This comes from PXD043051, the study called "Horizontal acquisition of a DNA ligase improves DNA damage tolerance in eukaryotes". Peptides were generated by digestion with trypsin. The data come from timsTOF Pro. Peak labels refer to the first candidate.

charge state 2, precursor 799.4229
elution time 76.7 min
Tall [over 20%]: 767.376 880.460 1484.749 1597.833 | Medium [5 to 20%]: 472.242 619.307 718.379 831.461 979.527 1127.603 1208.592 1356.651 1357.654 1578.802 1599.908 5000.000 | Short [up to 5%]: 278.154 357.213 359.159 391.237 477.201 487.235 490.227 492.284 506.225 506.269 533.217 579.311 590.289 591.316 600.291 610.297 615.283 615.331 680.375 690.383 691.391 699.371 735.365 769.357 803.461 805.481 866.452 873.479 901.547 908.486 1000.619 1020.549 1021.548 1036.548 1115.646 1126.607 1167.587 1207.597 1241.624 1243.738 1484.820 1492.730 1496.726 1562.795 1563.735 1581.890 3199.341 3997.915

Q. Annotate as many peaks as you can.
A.
278.154	y2 +MK
391.237	y3 +L
506.269	y4 +D
767.376	y6 +FN
880.460	y7 +L
979.527	y8 +V
1126.607	y9 +F
1241.624	y10 +D
1356.651	y11 +D
1484.749	y12 +K
357.213	b3 +IKD
472.242	b4 +D
619.307	b5 +F
718.379	b6 +V
831.461	b7 +L
1207.597	b10 +FND
591.316	a5
690.383	a6
803.461	a7
1597.833	prec
359.159	int(KDD)
477.201	int(DDFV)
490.227	int(LFND)
506.225	int(KDDF)

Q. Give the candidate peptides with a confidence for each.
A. IKDDFVLFNDLMK (secure, 99%)
Probably co-isolated: GC[Carbamidomethyl]TLMC[Carbamidomethyl]AILSPTFK, charge 2, m/z 799.89; its peaks: y4 492.284, y5 579.311, y7 805.481, y9 1036.548, y10 1167.587